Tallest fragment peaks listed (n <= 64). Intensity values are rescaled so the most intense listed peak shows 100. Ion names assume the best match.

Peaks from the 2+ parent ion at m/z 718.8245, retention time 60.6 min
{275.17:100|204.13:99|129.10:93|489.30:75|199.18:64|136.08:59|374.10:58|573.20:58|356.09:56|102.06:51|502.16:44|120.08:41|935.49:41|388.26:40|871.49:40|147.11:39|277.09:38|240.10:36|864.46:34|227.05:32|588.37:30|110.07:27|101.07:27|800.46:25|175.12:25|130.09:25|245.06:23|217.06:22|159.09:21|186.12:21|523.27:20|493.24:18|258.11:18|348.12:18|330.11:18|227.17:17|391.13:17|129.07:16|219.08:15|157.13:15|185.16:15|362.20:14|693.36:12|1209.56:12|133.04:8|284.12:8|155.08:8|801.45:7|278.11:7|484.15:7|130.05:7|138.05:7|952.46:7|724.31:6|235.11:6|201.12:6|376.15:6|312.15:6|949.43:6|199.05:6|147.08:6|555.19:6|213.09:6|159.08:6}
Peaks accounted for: none made
Candidate sequences: unassigned

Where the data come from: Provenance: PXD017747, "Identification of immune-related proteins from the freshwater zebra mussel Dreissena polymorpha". The sample comes from Dreissena polymorpha. Digestion protease: trypsin. Acquisition instrument: Q Exactive HF.